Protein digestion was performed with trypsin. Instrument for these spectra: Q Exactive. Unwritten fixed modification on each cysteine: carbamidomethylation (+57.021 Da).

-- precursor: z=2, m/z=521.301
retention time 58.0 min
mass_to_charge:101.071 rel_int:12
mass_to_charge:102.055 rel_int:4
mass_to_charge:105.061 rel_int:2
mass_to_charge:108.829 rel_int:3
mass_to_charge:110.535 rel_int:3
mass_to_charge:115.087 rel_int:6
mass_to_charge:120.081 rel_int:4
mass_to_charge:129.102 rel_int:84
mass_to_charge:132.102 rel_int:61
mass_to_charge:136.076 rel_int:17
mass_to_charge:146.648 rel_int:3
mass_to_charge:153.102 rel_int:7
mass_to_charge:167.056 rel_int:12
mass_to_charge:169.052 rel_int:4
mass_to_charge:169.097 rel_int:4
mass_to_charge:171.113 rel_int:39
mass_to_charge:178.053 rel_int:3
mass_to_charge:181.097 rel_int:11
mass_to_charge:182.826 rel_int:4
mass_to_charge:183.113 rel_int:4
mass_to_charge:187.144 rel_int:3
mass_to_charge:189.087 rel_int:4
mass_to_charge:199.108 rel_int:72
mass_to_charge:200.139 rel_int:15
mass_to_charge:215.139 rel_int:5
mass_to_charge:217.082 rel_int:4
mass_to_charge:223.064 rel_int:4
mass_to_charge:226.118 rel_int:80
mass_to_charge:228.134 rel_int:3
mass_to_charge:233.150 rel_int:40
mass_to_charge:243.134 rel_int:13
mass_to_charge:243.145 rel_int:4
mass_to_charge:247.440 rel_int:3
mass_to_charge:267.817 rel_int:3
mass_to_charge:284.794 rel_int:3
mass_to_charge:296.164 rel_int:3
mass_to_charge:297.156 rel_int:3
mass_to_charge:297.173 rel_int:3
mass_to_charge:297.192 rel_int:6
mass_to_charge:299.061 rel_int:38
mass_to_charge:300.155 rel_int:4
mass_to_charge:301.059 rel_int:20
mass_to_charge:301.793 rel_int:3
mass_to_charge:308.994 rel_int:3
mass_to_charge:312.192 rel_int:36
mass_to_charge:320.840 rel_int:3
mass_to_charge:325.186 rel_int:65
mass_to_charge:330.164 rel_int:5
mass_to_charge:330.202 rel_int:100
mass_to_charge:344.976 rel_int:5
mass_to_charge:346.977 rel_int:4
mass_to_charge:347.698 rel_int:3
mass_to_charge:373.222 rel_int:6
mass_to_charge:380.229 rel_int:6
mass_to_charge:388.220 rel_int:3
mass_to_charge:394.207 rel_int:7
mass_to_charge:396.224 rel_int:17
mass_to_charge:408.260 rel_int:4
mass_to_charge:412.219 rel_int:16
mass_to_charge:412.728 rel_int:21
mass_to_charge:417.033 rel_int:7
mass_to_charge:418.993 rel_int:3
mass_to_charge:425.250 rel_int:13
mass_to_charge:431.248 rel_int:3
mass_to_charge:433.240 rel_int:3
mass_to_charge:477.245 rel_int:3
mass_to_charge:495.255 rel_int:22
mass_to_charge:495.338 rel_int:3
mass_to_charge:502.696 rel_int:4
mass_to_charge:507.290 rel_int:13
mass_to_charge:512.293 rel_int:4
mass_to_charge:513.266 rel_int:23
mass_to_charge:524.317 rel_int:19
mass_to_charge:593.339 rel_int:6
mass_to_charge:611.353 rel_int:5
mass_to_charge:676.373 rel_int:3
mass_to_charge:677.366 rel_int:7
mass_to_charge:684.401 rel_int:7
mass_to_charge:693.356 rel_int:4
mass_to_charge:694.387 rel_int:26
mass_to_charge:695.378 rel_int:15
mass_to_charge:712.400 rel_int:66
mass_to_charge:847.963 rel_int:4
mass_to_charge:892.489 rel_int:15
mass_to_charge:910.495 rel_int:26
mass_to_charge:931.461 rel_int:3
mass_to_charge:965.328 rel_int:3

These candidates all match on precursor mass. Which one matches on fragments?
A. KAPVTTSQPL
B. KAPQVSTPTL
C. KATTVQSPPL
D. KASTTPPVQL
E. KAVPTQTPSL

B. Matching the b and y ions to the spectrum gives 4 for A, 11 for B, 3 for C, 4 for D and 3 for E.

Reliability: high
Fragment assignments: 330.202 = y(3) | 226.118 = PQ internal | 199.108 = TP internal | 712.400 = b(7) | 325.186 = PQV internal | 132.102 = y(1) | 233.150 = y(2) | 171.113 = TP-28 internal | 312.192 = y(3)-18 | 694.387 = b(7)-18 | 910.495 = b(9) | 513.266 = PQVST internal | 524.317 = b(5) | 396.224 = b(8)-18(2+) | 412.219 = PQVS internal | 200.139 = b(2) | 695.378 = b(7)-17 | 892.489 = b(9)-18 | 425.250 = b(4) | 507.290 = b(5)-17 | 101.071 = immonium Q | 181.097 = TP-18 internal | 684.401 = a(7) | 593.339 = b(6)-18 | 297.192 = b(3) | 611.353 = b(6) | 215.139 = y(2)-18 | 512.293 = p-18(2+) | 189.087 = ST internal | 183.113 = b(2)-17 | 300.155 = TPT internal | 169.097 = AP internal | 431.248 = y(4) | 228.134 = QV internal | 297.156 = APQ internal | 297.173 = b(6)-18(2+) | 347.698 = b(7)-18(2+)